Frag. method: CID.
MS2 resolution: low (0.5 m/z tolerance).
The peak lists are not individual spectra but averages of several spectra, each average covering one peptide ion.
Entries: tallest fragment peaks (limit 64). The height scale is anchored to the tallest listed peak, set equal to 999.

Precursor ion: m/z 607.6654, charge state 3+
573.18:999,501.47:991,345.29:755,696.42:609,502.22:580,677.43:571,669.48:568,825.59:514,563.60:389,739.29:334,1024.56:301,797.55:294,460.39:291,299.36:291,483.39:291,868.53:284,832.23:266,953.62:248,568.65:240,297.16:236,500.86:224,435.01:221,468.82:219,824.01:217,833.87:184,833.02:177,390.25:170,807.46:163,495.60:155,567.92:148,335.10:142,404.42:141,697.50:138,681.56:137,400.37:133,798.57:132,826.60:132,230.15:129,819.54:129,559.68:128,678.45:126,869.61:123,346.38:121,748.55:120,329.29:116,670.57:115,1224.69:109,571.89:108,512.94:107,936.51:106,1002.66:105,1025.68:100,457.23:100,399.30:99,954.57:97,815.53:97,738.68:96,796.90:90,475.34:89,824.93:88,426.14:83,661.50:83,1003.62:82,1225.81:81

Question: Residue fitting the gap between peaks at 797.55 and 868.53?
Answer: The observed gap, 70.98, agrees with the residue mass of alanine (A), 71.04.

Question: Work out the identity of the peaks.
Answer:
345.29 y3 +GLR
460.39 y4 +D
299.36 y5 2+ +H
696.42 y6 +V
825.59 y7 +E
953.62 y8 +Q
1024.56 y9 +A
512.94 y9 2+
329.29 b1 +(tmt)-V
400.37 b2 +A
501.47 b3 +T
669.48 b5 +PA
797.55 b6 +Q
868.53 b7 +A
435.01 b7 2+
563.60 b9 2+ +QE
1224.69 b10 +V
681.56 b11 2+ +H
739.29 b12 2+ +D
824.01 b14 2+ +GL
404.42 y7-H2O 2+
936.51 y8-NH3
483.39 b3-H2O
670.57 b5 isotope
697.50 y6 isotope
798.57 b6 isotope
826.60 y7 isotope
869.61 b7 isotope
954.57 y8 isotope
1025.68 y9 isotope
1225.81 b10 isotope

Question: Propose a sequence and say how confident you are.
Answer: (tmt)-VATPAQAQEVHDGLR
Match probability: 99%
Alternative assignments: n/a

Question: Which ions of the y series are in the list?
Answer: y3, y4, y5, y6, y7, y8 and y9.